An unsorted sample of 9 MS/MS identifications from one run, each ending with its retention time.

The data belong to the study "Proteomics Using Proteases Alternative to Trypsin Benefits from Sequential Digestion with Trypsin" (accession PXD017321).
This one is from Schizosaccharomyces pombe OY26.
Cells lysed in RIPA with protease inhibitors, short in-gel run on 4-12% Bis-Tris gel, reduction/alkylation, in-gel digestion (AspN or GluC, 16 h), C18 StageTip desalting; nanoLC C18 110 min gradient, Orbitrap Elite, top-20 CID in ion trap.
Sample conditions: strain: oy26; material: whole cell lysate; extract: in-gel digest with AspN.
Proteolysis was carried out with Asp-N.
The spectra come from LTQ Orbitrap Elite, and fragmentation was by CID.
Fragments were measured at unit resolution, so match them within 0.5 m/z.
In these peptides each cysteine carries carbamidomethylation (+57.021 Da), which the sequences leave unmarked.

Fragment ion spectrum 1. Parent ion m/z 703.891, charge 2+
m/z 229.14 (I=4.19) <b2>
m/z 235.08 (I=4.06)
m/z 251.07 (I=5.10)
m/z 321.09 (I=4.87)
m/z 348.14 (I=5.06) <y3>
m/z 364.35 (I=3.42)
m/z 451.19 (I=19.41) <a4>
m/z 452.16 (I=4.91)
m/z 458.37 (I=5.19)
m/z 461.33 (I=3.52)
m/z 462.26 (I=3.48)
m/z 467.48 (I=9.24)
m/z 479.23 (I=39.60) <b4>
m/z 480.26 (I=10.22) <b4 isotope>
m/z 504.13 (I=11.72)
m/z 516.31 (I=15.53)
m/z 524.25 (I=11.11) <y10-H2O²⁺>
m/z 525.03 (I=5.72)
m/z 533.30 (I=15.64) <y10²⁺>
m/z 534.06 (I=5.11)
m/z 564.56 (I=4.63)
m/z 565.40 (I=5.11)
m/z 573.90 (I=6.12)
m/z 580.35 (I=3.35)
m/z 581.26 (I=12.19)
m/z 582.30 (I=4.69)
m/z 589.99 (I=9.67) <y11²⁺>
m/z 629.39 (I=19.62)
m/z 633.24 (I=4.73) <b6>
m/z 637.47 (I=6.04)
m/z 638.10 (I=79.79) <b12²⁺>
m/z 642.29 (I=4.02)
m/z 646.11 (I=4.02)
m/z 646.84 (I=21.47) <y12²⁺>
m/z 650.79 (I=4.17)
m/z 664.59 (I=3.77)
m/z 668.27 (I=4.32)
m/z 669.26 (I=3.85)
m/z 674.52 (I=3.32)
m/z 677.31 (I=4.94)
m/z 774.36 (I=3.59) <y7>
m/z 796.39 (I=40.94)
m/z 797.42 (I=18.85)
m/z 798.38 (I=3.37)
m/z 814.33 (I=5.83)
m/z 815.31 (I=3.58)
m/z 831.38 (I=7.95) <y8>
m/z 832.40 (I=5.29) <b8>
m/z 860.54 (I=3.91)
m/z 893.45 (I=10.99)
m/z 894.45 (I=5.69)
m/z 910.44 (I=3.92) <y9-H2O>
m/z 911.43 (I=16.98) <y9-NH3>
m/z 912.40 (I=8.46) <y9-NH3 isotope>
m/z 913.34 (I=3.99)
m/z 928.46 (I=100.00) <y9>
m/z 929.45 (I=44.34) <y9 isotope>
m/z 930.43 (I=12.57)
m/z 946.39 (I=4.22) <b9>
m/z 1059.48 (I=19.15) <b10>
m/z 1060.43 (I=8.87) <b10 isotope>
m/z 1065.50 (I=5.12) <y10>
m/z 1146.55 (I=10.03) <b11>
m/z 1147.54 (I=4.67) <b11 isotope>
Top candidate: DILHPGKANISKN
Confidence: highly likely, 85%
Other contenders: DILHPGKANLSKN (less likely, 15%)
Retention time: 45.4 min

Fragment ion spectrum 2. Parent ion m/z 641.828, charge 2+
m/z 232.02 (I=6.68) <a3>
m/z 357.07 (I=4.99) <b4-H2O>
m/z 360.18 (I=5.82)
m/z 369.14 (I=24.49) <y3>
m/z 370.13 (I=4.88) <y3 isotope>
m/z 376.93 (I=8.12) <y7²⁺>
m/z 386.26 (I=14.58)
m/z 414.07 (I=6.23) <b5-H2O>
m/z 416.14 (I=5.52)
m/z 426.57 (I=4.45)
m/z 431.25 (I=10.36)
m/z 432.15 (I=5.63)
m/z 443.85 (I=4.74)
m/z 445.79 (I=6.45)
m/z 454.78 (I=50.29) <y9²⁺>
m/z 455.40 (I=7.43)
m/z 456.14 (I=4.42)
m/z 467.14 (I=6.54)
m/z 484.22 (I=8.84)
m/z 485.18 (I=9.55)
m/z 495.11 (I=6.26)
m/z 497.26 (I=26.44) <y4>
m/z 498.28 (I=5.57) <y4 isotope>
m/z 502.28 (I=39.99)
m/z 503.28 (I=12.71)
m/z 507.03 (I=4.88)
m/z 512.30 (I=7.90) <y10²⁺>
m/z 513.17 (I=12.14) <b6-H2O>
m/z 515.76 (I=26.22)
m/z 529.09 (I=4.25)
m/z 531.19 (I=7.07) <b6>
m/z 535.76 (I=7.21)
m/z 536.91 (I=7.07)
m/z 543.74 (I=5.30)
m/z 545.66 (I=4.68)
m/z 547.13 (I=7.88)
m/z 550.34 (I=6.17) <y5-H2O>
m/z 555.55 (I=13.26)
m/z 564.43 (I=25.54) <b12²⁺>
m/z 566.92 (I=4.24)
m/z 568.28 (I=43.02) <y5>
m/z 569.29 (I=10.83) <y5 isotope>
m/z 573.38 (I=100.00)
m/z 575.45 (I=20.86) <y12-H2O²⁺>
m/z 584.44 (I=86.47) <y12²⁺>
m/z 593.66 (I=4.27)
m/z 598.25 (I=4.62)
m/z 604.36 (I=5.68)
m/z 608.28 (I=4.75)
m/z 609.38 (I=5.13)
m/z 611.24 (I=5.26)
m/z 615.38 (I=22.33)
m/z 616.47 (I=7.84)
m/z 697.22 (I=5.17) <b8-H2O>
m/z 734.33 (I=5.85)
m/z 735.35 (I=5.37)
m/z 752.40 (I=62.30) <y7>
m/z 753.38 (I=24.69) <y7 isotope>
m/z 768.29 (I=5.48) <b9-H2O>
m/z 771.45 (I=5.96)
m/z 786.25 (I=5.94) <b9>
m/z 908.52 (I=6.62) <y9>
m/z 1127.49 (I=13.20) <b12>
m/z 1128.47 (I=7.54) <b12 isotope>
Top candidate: DGSDGVLAAKGRH
Confidence: almost certain, 99%
Retention time: 34.4 min

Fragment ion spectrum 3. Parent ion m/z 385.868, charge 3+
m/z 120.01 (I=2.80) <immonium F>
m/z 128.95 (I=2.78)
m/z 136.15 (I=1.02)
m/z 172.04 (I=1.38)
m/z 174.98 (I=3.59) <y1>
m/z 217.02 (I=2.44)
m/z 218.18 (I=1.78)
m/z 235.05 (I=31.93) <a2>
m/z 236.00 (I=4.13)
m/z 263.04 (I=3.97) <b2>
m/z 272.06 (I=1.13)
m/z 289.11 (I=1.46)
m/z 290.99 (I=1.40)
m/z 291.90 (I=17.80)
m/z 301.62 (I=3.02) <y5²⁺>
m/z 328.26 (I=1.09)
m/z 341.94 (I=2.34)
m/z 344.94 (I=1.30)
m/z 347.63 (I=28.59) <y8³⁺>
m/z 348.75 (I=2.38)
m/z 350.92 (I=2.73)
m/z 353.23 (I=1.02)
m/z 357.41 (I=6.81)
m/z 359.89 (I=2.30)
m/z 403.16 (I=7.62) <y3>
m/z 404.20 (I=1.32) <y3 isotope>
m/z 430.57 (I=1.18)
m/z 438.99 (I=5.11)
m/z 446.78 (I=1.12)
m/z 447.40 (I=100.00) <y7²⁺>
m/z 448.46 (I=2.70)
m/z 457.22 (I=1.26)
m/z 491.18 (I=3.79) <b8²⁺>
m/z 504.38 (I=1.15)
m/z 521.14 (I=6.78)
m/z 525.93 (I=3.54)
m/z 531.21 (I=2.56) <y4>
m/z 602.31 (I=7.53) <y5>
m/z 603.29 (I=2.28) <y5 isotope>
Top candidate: DFYKAKNNR
Confidence: almost certain, 99%
Retention time: 30.0 min

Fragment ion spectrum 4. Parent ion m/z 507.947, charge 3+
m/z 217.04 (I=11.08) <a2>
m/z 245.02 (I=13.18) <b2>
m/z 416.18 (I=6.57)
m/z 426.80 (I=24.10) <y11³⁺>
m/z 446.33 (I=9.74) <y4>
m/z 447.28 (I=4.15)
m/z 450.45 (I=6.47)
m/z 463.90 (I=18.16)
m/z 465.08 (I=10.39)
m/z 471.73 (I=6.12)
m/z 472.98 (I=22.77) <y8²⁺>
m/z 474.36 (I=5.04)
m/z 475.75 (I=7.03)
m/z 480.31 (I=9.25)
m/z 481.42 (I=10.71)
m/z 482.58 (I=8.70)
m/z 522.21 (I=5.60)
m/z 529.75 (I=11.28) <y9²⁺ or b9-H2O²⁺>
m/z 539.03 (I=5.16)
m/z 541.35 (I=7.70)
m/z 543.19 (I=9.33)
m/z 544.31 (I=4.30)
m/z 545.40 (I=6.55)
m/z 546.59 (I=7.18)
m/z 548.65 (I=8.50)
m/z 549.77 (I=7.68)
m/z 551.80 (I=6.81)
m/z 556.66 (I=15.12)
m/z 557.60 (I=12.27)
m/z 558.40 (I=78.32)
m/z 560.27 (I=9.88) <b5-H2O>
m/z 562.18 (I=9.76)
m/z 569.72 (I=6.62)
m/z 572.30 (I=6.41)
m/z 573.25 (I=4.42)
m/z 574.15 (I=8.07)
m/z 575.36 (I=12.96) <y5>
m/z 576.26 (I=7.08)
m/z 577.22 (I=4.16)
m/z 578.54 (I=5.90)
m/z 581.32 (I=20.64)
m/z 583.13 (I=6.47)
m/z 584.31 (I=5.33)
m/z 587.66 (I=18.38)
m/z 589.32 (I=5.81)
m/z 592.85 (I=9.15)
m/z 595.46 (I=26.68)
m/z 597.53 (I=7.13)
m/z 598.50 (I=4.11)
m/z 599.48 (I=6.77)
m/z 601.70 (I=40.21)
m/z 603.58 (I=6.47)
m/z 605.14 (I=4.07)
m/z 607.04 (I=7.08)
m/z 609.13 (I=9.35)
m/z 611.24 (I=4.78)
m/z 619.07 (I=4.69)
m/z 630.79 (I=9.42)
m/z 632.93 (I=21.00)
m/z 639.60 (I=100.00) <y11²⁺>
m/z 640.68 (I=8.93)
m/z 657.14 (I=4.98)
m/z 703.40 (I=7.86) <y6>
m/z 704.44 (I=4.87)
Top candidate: DEYGIIKKETIGR
Confidence: almost certain, 99%
Retention time: 60.9 min

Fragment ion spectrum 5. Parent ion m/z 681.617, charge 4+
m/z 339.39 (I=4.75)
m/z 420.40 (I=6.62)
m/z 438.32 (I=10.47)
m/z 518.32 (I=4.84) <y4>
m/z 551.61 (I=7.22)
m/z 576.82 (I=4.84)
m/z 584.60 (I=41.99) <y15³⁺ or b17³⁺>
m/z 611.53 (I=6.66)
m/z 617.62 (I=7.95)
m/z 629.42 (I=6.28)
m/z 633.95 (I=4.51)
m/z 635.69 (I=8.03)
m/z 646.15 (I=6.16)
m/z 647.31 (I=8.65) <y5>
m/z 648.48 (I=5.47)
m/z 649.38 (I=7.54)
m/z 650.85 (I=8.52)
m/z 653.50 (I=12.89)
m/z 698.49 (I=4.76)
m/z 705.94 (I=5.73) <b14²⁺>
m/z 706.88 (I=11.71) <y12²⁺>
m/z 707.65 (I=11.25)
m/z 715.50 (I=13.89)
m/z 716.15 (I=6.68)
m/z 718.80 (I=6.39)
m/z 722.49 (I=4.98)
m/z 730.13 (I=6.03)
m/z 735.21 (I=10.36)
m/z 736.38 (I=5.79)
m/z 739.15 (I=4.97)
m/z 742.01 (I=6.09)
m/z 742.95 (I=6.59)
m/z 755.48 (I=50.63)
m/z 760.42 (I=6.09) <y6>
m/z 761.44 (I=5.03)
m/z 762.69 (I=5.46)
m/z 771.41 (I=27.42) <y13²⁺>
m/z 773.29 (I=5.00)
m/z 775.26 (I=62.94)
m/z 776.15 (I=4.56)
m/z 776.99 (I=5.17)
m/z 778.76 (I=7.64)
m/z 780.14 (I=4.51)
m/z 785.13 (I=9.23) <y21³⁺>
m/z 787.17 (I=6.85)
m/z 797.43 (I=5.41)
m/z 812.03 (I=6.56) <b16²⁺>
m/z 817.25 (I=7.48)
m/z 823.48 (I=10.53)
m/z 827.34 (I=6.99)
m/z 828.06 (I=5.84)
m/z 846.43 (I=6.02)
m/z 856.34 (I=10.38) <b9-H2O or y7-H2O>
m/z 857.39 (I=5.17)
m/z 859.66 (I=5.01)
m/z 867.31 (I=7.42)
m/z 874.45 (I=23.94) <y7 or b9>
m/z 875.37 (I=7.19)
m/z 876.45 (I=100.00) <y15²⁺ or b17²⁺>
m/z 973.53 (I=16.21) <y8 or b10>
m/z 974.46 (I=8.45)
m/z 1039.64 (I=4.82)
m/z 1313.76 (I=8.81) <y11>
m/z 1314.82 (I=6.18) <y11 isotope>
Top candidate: DAANKEASSVPLKVPDKVNIEIEEK
Confidence: almost certain, 99%
Retention time: 74.6 min

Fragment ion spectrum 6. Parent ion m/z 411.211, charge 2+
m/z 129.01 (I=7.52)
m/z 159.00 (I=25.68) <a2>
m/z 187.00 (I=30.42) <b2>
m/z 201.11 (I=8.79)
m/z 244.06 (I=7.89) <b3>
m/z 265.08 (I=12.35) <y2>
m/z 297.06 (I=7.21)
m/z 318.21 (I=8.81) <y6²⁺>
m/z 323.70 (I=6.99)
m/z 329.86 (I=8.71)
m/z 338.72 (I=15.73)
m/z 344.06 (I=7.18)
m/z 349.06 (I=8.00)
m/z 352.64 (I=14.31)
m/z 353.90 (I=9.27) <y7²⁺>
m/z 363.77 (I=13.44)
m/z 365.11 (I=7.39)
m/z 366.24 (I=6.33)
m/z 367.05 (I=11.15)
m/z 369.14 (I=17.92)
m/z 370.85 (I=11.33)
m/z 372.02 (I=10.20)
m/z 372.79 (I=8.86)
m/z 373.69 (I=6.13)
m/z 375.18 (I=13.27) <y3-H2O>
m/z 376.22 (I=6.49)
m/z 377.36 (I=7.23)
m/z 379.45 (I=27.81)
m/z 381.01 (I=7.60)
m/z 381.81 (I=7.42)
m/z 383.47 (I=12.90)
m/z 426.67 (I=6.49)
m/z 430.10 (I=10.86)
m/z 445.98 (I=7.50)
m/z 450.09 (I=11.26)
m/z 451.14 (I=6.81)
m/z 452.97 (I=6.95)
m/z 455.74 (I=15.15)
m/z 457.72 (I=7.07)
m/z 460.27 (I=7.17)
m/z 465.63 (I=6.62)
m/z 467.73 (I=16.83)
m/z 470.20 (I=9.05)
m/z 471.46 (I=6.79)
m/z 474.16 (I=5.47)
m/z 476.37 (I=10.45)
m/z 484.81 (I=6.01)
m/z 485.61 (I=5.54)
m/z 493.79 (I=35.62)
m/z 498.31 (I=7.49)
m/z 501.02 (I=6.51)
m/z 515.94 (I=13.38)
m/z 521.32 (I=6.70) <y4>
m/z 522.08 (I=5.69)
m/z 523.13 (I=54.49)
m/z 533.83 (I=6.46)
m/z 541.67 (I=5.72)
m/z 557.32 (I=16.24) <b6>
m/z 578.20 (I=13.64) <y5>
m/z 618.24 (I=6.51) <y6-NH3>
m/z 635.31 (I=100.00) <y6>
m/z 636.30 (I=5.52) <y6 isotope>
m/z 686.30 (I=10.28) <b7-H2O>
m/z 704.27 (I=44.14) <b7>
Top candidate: DAGGKQFV
Confidence: almost certain, 99%
Retention time: 47.3 min

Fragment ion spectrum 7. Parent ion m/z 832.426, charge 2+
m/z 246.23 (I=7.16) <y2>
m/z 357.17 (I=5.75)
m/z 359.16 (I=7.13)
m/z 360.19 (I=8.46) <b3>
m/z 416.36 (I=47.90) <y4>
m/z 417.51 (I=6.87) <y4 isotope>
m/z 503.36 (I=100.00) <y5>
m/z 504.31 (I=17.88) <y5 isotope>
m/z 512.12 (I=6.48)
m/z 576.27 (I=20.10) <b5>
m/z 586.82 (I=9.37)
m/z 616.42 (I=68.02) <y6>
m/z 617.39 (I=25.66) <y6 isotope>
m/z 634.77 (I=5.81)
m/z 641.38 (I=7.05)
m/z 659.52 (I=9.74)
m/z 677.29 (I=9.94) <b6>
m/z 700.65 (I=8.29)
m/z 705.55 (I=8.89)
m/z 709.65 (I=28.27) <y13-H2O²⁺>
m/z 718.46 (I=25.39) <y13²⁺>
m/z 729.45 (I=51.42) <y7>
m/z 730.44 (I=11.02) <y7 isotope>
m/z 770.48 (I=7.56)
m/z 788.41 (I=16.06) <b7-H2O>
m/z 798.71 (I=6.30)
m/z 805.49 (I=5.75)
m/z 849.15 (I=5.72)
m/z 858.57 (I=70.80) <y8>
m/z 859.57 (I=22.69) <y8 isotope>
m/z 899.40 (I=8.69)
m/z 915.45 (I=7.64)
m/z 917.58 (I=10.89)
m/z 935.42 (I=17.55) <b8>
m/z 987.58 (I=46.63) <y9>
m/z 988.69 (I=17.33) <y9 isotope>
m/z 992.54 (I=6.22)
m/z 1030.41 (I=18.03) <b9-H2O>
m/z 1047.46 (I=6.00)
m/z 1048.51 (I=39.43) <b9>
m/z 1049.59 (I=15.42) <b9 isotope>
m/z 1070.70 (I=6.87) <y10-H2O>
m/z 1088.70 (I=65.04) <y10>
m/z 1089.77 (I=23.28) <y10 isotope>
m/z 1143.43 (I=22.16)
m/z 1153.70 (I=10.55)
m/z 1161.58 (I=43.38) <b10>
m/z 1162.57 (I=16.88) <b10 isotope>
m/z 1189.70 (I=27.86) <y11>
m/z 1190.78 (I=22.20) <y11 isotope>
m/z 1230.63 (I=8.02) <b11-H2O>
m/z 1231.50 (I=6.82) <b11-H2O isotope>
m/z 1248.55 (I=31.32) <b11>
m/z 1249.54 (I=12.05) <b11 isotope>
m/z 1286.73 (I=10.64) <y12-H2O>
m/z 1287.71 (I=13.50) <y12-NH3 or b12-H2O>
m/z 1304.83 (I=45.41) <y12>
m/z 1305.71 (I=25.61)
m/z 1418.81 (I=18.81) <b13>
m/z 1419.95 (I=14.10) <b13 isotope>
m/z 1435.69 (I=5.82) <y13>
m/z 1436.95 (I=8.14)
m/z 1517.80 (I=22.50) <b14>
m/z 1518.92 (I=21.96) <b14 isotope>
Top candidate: DLMDTTEELLSGLVK
Confidence: almost certain, 99%
Retention time: 133.0 min

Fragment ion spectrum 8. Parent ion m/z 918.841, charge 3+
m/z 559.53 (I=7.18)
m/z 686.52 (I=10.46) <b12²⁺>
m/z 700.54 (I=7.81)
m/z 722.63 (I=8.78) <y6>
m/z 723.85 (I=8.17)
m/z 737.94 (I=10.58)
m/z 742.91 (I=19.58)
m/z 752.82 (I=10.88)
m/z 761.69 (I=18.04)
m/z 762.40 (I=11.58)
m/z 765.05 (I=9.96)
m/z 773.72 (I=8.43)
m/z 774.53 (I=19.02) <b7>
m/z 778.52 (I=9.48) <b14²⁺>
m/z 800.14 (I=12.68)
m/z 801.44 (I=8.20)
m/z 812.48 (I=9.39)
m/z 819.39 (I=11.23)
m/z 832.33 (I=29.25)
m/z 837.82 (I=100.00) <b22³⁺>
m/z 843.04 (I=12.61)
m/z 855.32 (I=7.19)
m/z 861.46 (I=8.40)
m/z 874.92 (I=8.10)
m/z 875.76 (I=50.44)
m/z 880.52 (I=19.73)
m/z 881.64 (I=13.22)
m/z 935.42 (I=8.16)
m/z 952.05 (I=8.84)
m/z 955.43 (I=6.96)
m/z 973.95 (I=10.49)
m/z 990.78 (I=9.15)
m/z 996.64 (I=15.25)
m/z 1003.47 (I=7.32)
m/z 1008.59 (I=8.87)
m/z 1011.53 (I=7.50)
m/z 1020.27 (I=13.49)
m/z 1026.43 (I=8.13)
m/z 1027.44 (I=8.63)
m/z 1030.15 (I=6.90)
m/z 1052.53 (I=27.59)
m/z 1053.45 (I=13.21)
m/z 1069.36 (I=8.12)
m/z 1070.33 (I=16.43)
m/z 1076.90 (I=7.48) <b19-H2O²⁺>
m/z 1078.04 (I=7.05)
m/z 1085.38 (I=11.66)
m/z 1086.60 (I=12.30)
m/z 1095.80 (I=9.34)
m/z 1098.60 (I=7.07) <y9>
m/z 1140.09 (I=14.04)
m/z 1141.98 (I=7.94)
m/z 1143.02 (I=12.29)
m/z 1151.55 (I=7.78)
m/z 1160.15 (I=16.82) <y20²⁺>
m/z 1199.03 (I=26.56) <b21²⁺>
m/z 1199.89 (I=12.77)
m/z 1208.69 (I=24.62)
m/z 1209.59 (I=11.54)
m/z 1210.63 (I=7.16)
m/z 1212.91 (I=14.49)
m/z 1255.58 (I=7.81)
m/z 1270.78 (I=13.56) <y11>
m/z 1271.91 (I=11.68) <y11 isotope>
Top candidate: DALHEHAEKLNLIATYGRHLLNLI
Confidence: almost certain, 99%
Retention time: 106.6 min

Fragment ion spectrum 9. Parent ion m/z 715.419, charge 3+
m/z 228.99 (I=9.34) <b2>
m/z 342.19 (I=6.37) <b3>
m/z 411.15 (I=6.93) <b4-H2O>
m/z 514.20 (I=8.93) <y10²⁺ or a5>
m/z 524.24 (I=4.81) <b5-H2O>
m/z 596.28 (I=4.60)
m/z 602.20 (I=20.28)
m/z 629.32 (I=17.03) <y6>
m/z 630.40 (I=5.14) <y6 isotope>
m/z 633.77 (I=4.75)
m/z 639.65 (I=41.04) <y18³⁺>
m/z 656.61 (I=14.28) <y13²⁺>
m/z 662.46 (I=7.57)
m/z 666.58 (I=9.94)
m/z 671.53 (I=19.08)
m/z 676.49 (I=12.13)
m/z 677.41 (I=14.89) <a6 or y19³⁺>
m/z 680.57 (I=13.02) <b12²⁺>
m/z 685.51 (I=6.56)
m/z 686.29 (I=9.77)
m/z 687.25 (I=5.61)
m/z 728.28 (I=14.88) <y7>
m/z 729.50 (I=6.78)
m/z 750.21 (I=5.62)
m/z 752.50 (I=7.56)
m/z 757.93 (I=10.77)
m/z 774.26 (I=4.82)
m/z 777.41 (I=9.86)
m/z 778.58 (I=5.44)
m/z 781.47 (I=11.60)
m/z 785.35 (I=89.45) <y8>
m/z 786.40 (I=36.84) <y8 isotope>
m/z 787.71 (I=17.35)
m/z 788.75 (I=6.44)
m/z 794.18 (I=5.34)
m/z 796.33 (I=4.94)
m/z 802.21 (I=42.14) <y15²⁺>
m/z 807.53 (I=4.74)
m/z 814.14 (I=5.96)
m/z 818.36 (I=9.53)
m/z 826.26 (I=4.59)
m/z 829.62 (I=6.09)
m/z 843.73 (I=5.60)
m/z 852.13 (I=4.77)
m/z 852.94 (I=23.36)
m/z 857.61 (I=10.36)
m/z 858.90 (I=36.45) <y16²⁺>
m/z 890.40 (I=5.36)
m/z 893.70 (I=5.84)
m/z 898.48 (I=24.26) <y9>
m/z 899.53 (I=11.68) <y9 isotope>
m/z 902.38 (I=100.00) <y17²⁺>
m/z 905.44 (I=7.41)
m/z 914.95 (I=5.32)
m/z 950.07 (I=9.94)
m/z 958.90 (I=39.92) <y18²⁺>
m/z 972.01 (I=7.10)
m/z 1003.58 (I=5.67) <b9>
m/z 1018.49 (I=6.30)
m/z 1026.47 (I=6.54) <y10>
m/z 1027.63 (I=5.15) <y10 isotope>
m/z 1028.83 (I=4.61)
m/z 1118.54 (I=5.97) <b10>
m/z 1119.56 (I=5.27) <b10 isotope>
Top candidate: DLLSLYKAVDKIGVNRVGIA
Confidence: almost certain, 99%
Retention time: 106.9 min